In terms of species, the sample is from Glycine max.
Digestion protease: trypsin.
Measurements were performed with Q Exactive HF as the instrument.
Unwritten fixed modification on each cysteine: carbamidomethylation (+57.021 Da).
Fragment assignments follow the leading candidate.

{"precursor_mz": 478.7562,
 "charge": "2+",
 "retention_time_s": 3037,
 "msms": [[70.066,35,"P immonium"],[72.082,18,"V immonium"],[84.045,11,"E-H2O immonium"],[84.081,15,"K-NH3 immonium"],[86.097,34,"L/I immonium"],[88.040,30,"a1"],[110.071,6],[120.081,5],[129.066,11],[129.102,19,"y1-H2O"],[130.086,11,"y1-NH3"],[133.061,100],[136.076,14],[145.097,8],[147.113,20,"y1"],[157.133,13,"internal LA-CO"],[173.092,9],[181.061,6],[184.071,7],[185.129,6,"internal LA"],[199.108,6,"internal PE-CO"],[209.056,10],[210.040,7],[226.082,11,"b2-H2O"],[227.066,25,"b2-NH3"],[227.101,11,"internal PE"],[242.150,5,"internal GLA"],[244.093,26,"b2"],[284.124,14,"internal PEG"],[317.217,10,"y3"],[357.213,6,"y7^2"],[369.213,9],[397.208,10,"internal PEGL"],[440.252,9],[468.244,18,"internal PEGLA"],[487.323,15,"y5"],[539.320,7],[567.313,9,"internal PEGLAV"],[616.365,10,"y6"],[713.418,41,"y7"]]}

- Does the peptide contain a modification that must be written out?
  Nope.

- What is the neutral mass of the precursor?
  M = (m/z − 1.00728) × 2 = 955.498 Da.

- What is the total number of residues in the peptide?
  9 residues in total.

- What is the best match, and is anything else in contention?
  {"DQPEGLAVK": "99%"}

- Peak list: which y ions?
  y1, y3, y5, y6 and y7.

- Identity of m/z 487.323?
  Ion: y5. m/z: 487.323. Corresponds to the last 5 residues (GLAVK), charge 1+.

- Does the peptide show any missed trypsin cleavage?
  Count: 0.

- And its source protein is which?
  Uncharacterized protein (LOC100500579, A0A0R0JRI4), residues 118 to 126; the same sequence is also encoded elsewhere (other genes: 1).